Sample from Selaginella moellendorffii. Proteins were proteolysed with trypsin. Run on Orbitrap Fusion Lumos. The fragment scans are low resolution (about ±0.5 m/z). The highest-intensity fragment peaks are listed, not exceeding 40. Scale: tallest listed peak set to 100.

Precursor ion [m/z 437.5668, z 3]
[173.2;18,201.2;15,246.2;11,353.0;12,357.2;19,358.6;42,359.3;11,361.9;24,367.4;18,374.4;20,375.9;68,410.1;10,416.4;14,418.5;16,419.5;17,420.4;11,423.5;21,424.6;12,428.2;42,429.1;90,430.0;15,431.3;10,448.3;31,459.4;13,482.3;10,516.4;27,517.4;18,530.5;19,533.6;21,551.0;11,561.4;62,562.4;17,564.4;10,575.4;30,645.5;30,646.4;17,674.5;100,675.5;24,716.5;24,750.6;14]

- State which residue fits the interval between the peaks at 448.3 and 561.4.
  It works out to 113.1, which fits leucine or isoleucine (L/I) (residue mass 113.1).

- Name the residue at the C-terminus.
  K, that is, lysine.

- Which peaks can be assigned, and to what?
  * 246.2 = y2 +VK
* 448.3 = y4 +SD
* 561.4 = y5 +I
* 374.4 = y6++ +W
* 564.4 = b5
* 375.9 = b6++ +W
* 533.6 = b9++ +ISD
* 562.4 = y5 isotope

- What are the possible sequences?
  1. LHQQGWISDVK, probability 0.98

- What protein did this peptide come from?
  Peptidase S49 domain-containing protein (SELMODRAFT_156630, D8SM92), residues 208 to 218; the same sequence is also encoded elsewhere (other genes: 1).

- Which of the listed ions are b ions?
  b5, b6 and b9.

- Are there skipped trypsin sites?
  None were missed.

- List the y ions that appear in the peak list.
  y2, y4, y5 and y6.